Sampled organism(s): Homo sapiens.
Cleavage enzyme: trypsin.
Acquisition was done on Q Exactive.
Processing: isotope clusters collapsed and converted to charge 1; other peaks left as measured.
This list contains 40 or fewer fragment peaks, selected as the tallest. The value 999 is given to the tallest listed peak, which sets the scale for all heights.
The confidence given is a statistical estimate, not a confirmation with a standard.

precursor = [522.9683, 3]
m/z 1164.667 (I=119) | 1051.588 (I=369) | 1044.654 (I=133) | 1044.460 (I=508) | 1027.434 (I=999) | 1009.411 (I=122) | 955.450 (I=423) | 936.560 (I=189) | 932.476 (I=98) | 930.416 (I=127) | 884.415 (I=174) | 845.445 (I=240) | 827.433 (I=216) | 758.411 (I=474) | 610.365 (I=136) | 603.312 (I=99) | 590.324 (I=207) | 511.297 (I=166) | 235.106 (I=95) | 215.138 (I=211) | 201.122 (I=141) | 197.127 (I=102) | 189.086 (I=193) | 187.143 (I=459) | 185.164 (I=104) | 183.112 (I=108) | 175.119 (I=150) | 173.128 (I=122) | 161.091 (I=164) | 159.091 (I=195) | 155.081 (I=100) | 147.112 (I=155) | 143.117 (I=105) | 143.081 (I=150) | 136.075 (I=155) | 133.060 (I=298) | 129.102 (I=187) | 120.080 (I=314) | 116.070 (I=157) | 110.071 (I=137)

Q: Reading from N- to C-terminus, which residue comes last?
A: K, lysine.

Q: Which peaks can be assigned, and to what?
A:
110.071 imm. H
129.102 y1-H2O
147.112 y1
161.091 a2
189.086 b2
511.297 y4
610.365 y5
936.560 y9
1051.588 y10
1164.667 y11

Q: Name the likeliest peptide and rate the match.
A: STITLDGGVLVHVQK
Certainty: almost certain, 99%
Also possible: n/a

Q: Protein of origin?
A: Fatty acid-binding protein, adipocyte (FABP4, P15090), residues 83 to 97.

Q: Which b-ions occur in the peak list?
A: b2.

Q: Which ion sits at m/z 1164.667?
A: That peak, m/z 1164.667, is y11: the last 11 residues (LDGGVLVHVQK), charge 1+.